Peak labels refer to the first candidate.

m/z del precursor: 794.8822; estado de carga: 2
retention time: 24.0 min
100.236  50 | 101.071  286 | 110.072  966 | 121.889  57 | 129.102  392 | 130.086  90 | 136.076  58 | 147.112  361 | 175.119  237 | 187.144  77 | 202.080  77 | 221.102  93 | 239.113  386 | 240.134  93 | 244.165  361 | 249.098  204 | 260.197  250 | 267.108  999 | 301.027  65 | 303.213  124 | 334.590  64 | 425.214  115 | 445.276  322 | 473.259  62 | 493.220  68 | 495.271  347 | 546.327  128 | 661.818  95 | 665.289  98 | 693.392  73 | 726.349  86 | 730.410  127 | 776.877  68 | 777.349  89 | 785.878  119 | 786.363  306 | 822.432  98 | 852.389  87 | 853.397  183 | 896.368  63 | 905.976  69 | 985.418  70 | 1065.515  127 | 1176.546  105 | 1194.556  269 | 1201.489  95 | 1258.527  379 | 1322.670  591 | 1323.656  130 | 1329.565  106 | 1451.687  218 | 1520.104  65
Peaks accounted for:
immonium Q	101.071
immonium H	110.072
y1-H2O	129.102
y1-NH3	130.086
y1	147.112
a2	239.113
b2-H2O	249.098
y2	260.197
b2	267.108
y4	445.276
y5	546.327
b11 2+	665.289
y6	693.392
y12 2+	726.349
precursor-H2O 2+	785.878
precursor-NH3 2+	786.363
y7	822.432
b7	896.368
y9	1065.515
y10-H2O	1176.546
y10	1194.556
b10	1201.489
y11	1322.670
b11	1329.565
y12	1451.687
Candidates: {"HEKENEEFTGQLK": "99%"}
Formula: C68H105N19O25
Calculated mass: 1587.7529 Da
Error: -1.9 ppm
Share of listed intensity explained: 67%
Bonds covered: 11 of 12
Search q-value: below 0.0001
From protein: Nesprin-2 (SYNE2, Q8WXH0)
Protein positions: 722-734
Stretches of unproven order: N5-E6

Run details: Source organism: Homo sapiens. Sample conditions: material: tumor tissue; clinical group: adamantinomatous craniopharyngioma. Proteins were digested with trypsin. Mass spectrometer Q Exactive Plus, fragmentation HCD.